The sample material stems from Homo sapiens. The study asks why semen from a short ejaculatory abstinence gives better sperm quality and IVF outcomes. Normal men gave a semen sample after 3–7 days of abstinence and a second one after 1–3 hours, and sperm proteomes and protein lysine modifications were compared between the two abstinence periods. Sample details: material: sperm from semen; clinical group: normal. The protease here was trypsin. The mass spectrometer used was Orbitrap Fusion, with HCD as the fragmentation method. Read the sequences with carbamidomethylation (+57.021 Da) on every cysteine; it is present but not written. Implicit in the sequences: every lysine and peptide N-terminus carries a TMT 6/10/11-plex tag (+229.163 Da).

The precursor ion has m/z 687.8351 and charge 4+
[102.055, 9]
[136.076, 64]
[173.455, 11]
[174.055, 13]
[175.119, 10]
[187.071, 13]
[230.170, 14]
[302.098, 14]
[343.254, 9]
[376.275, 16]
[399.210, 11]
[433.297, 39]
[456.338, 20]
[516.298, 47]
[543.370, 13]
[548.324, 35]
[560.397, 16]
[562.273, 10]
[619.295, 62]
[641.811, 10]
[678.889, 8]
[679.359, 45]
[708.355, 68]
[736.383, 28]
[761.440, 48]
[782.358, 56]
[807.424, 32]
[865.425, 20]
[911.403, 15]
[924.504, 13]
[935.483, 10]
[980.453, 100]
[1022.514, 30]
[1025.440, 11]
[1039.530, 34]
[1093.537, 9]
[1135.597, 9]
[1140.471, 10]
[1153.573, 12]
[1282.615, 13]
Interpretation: TGGAYGEDLGADYNLSQVCDGK, secure, 99%
Modifications: only the fixed ones
Molecular formula: C111[13C]8H184N28[15N]2O42S
Theoretical neutral mass: 2747.3114 Da
Intensity explained: 60%
Cleavages seen: 14 of 21
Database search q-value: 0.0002
Organism: Homo sapiens
Neutral mass: 2747.311 Da
Peak identities: immonium E = 102.06 | immonium Y = 136.08 | int GE = 187.07 | cleaved tag = 230.17 | int GED = 302.10 | y(1) = 376.28 | y(2) = 433.30 | b(4) = 516.30 | y(3) = 548.32 | b(5) = 679.36 | y(4) = 708.36 | b(6) = 736.38 | y(5) = 807.42 | b(7) = 865.43 | y(6) = 935.48 | b(8) = 980.45 | y(7) = 1022.51 | b(9) = 1093.54 | y(8) = 1135.60